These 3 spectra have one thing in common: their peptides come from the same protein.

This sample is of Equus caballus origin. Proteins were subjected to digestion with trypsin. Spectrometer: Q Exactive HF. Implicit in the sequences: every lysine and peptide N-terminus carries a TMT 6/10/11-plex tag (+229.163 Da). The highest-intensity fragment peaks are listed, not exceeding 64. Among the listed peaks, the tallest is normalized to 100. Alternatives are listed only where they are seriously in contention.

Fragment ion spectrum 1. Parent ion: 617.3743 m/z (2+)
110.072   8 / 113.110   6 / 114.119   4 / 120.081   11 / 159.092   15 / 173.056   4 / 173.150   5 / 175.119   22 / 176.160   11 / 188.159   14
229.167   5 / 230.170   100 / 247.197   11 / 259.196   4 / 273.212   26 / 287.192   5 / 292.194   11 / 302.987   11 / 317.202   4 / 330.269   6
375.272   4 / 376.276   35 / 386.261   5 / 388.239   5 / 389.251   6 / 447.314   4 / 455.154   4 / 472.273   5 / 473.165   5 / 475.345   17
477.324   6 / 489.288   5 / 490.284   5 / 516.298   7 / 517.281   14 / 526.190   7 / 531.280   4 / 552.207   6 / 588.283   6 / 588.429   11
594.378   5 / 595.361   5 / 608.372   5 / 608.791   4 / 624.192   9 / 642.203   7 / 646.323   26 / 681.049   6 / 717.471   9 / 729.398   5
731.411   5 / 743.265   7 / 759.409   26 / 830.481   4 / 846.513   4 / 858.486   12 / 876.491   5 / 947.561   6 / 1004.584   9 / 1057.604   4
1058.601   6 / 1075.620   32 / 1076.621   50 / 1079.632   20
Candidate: GTEELVK, 99%
Assignments: cleaved tag = 230.17; a1 = 259.20; b1 = 287.19; y1 = 376.28; b2 = 388.24; y2 = 475.35; a3 = 489.29; b3 = 517.28; y3 = 588.43; parent-H2O^2 = 608.37; b4 = 646.32; y4 = 717.47; a5 = 731.41; b5 = 759.41; y5 = 846.51; y6 = 947.56

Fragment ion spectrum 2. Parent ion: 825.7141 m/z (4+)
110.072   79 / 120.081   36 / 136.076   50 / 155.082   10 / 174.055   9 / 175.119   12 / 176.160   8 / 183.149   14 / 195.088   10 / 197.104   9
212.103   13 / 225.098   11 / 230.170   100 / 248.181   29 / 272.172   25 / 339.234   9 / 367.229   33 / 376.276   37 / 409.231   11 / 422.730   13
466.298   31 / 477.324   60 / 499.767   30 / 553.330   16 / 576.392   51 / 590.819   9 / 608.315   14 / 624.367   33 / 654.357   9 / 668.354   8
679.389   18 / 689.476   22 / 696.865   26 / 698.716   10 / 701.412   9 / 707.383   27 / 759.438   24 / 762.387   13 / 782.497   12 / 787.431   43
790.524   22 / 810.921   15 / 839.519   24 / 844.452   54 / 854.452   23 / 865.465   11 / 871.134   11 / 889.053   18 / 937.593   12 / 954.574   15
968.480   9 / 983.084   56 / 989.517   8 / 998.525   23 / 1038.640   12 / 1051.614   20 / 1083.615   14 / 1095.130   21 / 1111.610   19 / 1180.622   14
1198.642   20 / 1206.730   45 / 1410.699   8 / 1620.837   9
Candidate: HVSAYGPGLSHGMVNKPATFTIVTK, 99%
Assignments: imm H = 110.07; imm F = 120.08; imm Y = 136.08; int GP = 155.08; int HG = 195.09; int SH-CO = 197.10; int GPG = 212.10; int SH = 225.10; cleaved tag = 230.17; a1 = 339.23; b1 = 367.23; y1 = 376.28; b6^2 = 422.73; b2 = 466.30; y2 = 477.32; b8^2 = 499.77; b3 = 553.33; y3 = 576.39; b10-H2O^2 = 590.82; b4 = 624.37; b11^2 = 668.35; y4 = 689.48; b12^2 = 696.87; b16^3 = 698.72; y15^3 = 701.41; a5 = 759.44; b13^2 = 762.39; y10^2 = 782.50; b5 = 787.43; y5 = 790.52; y11^2 = 839.52; b6 = 844.45; b21^3 = 871.13; y12^2 = 889.05; y6 = 937.59; y13^2 = 954.57; y14^2 = 983.08; b8 = 998.53; y7 = 1038.64; y15^2 = 1051.61; a9 = 1083.62; y16^2 = 1095.13; b9 = 1111.61; b10-H2O = 1180.62; b10 = 1198.64; y9 = 1206.73

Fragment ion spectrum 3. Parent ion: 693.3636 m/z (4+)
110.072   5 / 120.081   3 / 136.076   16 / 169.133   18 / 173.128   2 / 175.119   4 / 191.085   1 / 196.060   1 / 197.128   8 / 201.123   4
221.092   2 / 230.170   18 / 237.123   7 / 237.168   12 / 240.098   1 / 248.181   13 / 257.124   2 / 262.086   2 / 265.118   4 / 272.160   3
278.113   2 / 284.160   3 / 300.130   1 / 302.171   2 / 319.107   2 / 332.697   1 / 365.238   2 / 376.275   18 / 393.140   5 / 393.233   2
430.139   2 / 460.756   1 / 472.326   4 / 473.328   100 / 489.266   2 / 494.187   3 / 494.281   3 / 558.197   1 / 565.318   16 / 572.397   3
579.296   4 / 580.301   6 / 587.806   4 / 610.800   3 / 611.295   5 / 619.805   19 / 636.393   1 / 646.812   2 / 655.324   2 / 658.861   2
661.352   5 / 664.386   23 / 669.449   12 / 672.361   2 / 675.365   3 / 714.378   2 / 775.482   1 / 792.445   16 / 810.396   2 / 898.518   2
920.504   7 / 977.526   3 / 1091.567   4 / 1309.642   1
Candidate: YTAVQQGNM(+15.99)AVTVTYGGDPVPK, 99%
Assignments: imm Y = 136.08; int PV-CO = 169.13; int VT-CO = 173.13; int PV = 197.13; int VT = 201.12; int YG = 221.09; cleaved tag = 230.17; int TY-CO = 237.12; y2^2 = 237.17; int QQ = 257.12; int NM(+15.99) = 262.09; int TY = 265.12; int TAV = 272.16; int YGG = 278.11; int TVT-H2O = 284.16; int QGN = 300.13; int TVT = 302.17; int GNM(+15.99) = 319.11; a1 = 365.24; y1 = 376.28; int YGGD = 393.14; b1 = 393.23; y2 = 473.33; b2 = 494.28; b3 = 565.32; y3 = 572.40; a4 = 636.39; b4 = 664.39; y4 = 669.45; b5 = 792.45; y7 = 898.52; b6 = 920.50; b7 = 977.53; b8 = 1091.57; b10 = 1309.64

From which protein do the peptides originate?
Filamin C (FLNC, A0A3Q2HZB0).